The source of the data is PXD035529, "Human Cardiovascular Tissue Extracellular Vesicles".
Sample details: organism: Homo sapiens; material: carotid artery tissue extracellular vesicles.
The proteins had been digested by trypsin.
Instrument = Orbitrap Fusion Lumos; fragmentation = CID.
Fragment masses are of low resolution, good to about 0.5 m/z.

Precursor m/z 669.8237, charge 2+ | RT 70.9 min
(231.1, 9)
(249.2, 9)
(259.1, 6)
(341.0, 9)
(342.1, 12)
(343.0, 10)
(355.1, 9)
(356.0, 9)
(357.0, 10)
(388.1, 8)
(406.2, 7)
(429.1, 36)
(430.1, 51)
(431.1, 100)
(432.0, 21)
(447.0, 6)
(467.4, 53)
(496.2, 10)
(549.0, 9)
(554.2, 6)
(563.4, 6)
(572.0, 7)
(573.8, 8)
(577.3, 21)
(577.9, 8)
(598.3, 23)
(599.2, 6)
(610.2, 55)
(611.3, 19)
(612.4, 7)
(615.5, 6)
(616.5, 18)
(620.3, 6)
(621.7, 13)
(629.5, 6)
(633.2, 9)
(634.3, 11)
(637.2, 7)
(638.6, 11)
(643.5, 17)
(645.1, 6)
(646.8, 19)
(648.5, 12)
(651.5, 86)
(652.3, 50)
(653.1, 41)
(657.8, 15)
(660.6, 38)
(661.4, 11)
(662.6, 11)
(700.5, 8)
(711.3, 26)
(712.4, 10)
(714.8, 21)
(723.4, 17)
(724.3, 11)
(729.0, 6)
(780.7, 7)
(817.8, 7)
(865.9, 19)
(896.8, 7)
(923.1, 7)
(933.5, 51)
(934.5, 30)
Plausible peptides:
1. EFEPLLNWM(diox)K [30%]
2. EFEPLLNW(diox)MK [10%]
3. anything else [60%]
Same sequence; the site is what is uncertain.
Explained peaks under the best match: 249.2: a2; 259.1: b2-H2O; 388.1: b3-H2O; 406.2: b3; 467.4: y7++; 496.2: y3; 598.3: b5-H2O; 599.2: b5-H2O M+1; 610.2: y4; 611.3: y4 M+1; 616.5: b5; 660.6: precursor-H2O++; 711.3: b6-H2O; 712.4: b6-H2O M+1; 723.4: y5; 933.5: y7; 934.5: y7 M+1